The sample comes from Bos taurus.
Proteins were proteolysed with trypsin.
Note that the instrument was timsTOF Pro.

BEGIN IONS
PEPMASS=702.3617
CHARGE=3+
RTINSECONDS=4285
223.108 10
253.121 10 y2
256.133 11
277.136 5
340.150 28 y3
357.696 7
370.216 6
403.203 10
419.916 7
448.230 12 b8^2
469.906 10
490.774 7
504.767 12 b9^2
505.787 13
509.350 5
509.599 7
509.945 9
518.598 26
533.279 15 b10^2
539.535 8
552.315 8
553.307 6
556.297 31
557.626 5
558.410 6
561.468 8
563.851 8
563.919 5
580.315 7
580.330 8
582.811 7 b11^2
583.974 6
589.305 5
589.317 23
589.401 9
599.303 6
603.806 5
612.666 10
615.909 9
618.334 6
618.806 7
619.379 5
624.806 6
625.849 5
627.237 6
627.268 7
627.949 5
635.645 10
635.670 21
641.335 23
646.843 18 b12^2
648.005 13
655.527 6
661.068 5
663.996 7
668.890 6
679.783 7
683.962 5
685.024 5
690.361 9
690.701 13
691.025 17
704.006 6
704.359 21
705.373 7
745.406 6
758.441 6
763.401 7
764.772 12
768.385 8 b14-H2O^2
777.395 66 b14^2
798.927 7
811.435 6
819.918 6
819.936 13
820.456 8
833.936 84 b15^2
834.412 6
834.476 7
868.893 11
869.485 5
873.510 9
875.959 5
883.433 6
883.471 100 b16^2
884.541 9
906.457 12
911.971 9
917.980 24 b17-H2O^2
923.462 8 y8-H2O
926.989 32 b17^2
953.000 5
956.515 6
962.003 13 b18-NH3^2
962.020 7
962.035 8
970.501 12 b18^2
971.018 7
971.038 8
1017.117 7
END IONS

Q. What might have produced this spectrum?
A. LGHSHLSYLGVQNFLVSSF (0.99)

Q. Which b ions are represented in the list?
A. b8, b9, b10, b11, b12, b14, b15, b16, b17 and b18.

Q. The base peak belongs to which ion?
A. m/z 883.471 is b16^2: the first 16 residues (LGHSHLSYLGVQNFLV), charge 2+.

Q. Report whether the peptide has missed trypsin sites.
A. Missed cleavages: none.